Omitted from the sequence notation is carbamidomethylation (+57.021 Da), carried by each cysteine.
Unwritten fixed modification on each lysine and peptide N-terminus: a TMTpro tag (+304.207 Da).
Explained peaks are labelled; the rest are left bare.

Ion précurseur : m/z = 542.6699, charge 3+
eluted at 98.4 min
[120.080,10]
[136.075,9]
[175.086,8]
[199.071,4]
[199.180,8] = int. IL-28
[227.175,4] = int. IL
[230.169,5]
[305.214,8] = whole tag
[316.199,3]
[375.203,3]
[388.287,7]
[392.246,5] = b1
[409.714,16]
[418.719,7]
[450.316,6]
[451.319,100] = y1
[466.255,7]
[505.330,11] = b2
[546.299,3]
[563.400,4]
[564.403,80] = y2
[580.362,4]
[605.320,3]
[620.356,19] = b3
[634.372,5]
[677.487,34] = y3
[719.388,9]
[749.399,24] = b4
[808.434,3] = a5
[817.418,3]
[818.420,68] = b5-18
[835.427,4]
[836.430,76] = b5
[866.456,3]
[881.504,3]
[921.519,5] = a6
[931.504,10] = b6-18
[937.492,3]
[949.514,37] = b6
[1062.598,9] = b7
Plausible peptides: {"SLDESILLK": "99%"}
PTMs: only the fixed ones | Calculated mass: 1624.9897 Da | Bond coverage: 8 of 8 | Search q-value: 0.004 | Protein match: Hexokinase-2 (HK2, P52789) | Position in protein: 610-618 | Taxon: Homo sapiens | Observed mass: 1624.988 Da | Order not fixed by the main ion series: none

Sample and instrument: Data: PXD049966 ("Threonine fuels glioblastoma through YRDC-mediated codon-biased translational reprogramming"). Species: Homo sapiens. Cell pellets lysed in NP-40 buffer with protease and phosphatase inhibitors; 50 µg protein trypsin-digested, TMTpro labelled, fractionated, and analysed on an Orbitrap Fusion Lumos with MS2 acquisition. Protein cleavage by trypsin. Recorded with HCD fragmentation (instrument: Orbitrap Fusion Lumos).